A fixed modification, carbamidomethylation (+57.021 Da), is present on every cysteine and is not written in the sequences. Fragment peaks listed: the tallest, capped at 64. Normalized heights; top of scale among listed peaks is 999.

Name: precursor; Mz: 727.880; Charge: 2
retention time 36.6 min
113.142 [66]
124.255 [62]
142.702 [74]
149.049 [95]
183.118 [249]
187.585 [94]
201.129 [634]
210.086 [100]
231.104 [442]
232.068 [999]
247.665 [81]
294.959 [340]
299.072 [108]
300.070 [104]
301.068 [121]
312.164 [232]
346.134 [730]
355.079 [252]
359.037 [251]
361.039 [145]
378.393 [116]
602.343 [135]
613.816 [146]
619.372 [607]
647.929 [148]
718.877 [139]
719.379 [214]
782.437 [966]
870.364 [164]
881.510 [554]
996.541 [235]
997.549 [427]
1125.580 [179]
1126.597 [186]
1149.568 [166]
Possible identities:
1. EVTEDVYTSRKK (0.90)
Chemical formula: C62H103N17O23
Calculated monoisotopic mass: 1453.7413 Da
Share of listed intensity explained: 22%
Bonds covered: 5 of 11
Protein's organism: Homo sapiens
Peak labels: 613.82 -> y10^2+, 782.44 -> y6, 881.51 -> y7, 996.54 -> y8, 1125.58 -> y9

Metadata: The biological material was derived from Homo sapiens. Fragmentation method: HCD.